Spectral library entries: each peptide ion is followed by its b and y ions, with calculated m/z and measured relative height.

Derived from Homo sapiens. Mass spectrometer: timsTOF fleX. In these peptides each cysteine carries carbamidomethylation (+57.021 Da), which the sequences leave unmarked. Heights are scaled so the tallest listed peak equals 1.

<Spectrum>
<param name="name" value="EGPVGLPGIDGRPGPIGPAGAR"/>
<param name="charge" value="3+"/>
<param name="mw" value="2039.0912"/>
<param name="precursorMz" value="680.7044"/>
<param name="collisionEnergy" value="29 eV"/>
<peak_mz>695.881 707.372 829.460 878.995 927.521</peak_mz>
<y>1.00 0.56 0.94 0.19 0.81</y>
<annotation>"y15²⁺" "b8" "y18²⁺" "y19²⁺" "y20²⁺"</annotation>
</Spectrum>

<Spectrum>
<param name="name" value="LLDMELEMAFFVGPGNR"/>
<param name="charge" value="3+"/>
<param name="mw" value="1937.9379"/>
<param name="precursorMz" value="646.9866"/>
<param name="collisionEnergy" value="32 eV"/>
<peak_mz>669.337 746.394 844.412 893.463 913.434 964.500 975.453 1046.490</peak_mz>
<y>0.32 0.14 0.36 1.00 0.29 0.75 0.71 0.35</y>
<annotation>"y12²⁺" "y7" "b7" "y8" "y16²⁺" "y9" "b8" "b9"</annotation>
</Spectrum>

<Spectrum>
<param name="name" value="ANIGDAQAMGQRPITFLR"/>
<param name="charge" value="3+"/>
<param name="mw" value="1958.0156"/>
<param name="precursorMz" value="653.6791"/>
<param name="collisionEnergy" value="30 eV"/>
<peak_mz>655.817 830.933 872.393 887.475 929.415 944.497</peak_mz>
<y>1.00 0.28 0.97 0.77 0.73 0.50</y>
<annotation>"b13²⁺" "y15²⁺" "b9" "y16²⁺" "b10" "y17²⁺"</annotation>
</Spectrum>

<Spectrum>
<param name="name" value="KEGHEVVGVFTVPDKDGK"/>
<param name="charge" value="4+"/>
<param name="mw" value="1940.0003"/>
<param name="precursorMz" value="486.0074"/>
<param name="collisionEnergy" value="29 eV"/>
<peak_mz>745.398 836.426 859.452 869.444 935.495 1006.520 1082.563 1162.610</peak_mz>
<y>0.53 0.22 0.26 0.36 1.00 0.23 0.47 0.10</y>
<annotation>"y14²⁺" "b8" "y8" "b16²⁺" "b9" "y9" "b10" "y11"</annotation>
</Spectrum>

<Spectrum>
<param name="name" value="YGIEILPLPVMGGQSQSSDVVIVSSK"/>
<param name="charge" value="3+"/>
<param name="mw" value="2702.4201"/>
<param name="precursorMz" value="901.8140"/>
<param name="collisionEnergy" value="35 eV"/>
<peak_mz>899.524 902.959 933.525 1008.028 1020.557 1064.570 1095.645 1185.633 1340.728</peak_mz>
<y>0.59 0.68 0.55 0.82 0.14 1.00 0.54 0.99 0.15</y>
<annotation>"b8" "y18²⁺" "y9" "y20²⁺" "y10" "y21²⁺" "b10" "y23²⁺" "b13"</annotation>
</Spectrum>

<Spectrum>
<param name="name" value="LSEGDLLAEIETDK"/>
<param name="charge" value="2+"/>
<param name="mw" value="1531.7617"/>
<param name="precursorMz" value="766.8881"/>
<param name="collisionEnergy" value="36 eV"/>
<peak_mz>805.394 918.478 928.462 1031.562 1041.546 1146.589 1203.610 1332.653</peak_mz>
<y>0.27 0.49 0.44 0.47 1.00 0.51 0.48 0.47</y>
<annotation>"y7" "y8" "b9" "y9" "b10" "y10" "y11" "y12"</annotation>
</Spectrum>

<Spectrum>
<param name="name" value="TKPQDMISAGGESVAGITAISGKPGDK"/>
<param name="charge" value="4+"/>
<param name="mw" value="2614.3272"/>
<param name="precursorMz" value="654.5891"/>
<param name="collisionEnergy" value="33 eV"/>
<peak_mz>608.287 701.329 701.338 765.367 801.446 814.413 857.952 872.433 872.484 901.445 901.468 958.010 972.482 973.531 1029.503 1086.525 1086.615 1100.568 1143.637 1214.674</peak_mz>
<y>0.37 0.22 0.27 1.00 0.16 0.09 0.56 0.09 0.37 0.29 0.22 0.36 0.48 0.88 0.24 0.40 0.34 0.22 0.21 0.43</y>
<annotation>"b12²⁺" "b6" "b14²⁺" "b16²⁺" "y8" "b7" "y19²⁺" "b18²⁺" "y9" "b8" "y20²⁺" "y21²⁺" "b9" "y10" "b10" "b11" "y11" "b23²⁺" "y12" "y13"</annotation>
</Spectrum>

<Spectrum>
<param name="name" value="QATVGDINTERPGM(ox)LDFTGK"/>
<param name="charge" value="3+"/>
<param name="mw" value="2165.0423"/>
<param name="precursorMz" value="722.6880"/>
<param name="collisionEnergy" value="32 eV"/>
<peak_mz>741.356 743.851 855.412 883.923 884.418 933.457 981.471 981.965 983.981 1010.476 1019.499</peak_mz>
<y>0.10 0.25 0.28 0.25 0.16 0.75 0.41 0.21 1.00 0.10 0.22</y>
<annotation>"y13²⁺" "b14²⁺" "y15²⁺" "y16²⁺" "y8" "y17²⁺" "y9" "b18²⁺" "y18²⁺" "b19²⁺" "y19²⁺"</annotation>
</Spectrum>

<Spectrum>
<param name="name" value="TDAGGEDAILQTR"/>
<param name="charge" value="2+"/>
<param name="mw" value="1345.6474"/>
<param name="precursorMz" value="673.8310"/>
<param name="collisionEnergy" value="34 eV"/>
<peak_mz>531.205 701.430 816.457 830.353 943.437 945.500 1002.521 1059.543 1130.580</peak_mz>
<y>0.60 0.14 0.58 0.27 0.16 0.30 0.56 0.60 1.00</y>
<annotation>"b6" "y6" "y7" "b9" "b10" "y8" "y9" "y10" "y11"</annotation>
</Spectrum>